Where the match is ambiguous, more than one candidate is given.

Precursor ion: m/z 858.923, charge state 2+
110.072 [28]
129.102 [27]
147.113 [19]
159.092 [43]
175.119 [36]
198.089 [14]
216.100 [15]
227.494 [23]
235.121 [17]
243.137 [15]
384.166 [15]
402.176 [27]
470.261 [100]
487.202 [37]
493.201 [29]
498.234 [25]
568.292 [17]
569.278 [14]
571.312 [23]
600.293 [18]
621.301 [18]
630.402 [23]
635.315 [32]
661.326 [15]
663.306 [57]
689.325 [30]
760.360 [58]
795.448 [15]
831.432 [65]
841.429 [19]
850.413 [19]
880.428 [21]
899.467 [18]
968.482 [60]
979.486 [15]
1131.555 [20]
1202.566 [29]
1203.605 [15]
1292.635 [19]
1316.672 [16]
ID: QSWLAYPHYTPPEK
Match confidence: high
Modified residues: none | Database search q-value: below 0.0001 | Measured neutral mass: 1715.831 Da | Stretches of unproven order: Q1-S2, P7-Y9, P11-E13
Interpreted peaks:
imm. H: 110.072
y(1)-18: 129.102
y(1): 147.113
imm. W: 159.092
b(2)-18: 198.089
b(2): 216.100
int. PH: 235.121
b(3)-18: 384.166
b(3): 402.176
y(4): 470.261
b(4)-17: 498.234
b(5)-18: 568.292
b(5)-17: 569.278
y(5): 571.312
p-17^2: 850.413
y(8): 968.482
y(9): 1131.555
y(10): 1202.566

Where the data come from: The sample analysed here came from Bos taurus. Conditions of this sample: strain: Holstein; material: rumen epithelium. The digesting enzyme was trypsin. Acquisition: HCD on Q Exactive HF.